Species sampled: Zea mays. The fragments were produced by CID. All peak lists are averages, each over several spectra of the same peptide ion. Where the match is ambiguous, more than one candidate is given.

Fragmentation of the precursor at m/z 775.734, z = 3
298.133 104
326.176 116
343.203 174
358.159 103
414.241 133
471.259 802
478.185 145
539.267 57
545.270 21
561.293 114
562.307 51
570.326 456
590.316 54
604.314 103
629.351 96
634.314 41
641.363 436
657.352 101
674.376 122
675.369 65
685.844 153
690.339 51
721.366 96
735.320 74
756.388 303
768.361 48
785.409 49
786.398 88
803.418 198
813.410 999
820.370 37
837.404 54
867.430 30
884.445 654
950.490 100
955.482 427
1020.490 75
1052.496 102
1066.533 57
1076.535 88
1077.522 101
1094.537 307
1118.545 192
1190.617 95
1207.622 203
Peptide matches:
  IGIYNLEFSGIYAAGDAVGAPAR	confident, 99%
Modifications: none
Chemical formula: C106H161N27O32
Theoretical neutral mass: 2324.1801 Da
Backbone bonds with an ion: 15 of 22
Peaks accounted for: y3-NH3+ = 326.18 | y3+ = 343.20 | y4+ = 414.24 | y5+ = 471.26 | b5+ = 561.29 | y6+ = 570.33 | y7+ = 641.36 | b6-NH3+ = 657.35 | b6+ = 674.38 | b6+ 13C = 675.37 | y8+ = 756.39 | b7-H2O+ = 785.41 | b7-NH3+ = 786.40 | b7+ = 803.42 | y9+ = 813.41 | y10+ = 884.45 | b8+ = 950.49 | y11+ = 955.48 | b9-NH3+ = 1020.49 | a10+ = 1066.53 | b10-H2O+ = 1076.54 | b10-H2O+ 13C = 1077.52 | b10+ = 1094.54 | y12+ = 1118.55 | b11+ = 1207.62